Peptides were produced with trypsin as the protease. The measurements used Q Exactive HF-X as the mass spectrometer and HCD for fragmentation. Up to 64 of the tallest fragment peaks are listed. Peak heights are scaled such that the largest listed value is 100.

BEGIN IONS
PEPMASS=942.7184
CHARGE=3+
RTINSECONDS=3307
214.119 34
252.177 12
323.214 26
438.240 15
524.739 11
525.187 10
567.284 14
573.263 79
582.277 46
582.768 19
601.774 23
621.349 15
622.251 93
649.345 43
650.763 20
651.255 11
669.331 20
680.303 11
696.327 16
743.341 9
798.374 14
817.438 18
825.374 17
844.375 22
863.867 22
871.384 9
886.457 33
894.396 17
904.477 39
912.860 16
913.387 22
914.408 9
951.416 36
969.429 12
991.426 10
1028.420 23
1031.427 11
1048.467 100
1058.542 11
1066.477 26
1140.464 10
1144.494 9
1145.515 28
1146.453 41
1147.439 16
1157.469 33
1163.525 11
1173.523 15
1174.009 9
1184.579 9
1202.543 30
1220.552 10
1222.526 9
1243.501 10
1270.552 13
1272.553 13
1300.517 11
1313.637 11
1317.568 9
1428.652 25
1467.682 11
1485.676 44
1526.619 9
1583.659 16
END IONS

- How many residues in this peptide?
  29 residues.

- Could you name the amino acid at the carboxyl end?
  That is arginine (R).

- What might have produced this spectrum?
  AAAAGLGHPASPGGS(+79.97)EDGPPGS(+79.97)EEEDAAR(+6.02)
Conf.: secure, 98%

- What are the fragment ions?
  b3 214.12; y2 252.18; y3 323.21; y4 438.24; y10-H3PO4^2 524.74; y5 567.28; y11-H3PO4^2 573.26; y12-H3PO4^2 601.77; a8 621.35; y11^2 622.25; b8 649.35; y12^2 650.76; y6 696.33; b18-H3PO4^2 743.34; b10 817.44; y7 825.37; b11-H2O 886.46; y8-H3PO4 894.40; b11 904.48; y18-H3PO4^2 912.86; y9-H3PO4 951.42; y10-H3PO4 1048.47; b13 1058.54; y11-H3PO4 1145.52; y10 1146.45; b15-H3PO4 1184.58; y12-H3PO4 1202.54; y25-H3PO4^2 1222.53; y11 1243.50; y12 1300.52; b16-H3PO4 1313.64; y13-H3PO4 1317.57; b17-H3PO4 1428.65; b18-H3PO4 1485.68; b17 1526.62; b18 1583.66

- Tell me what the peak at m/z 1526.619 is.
  The ion observed at m/z 1526.619 is b17. It represents the first 17 residues (AAAAGLGHPASPGGSED), charge 1+.

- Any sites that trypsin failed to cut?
  Missed sites: 0.

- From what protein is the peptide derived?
  AT-rich interactive domain-containing protein 3A (ARID3A, Q99856), residues 67 to 95.

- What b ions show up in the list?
  b3, b8, b10, b11, b13, b17 and b18.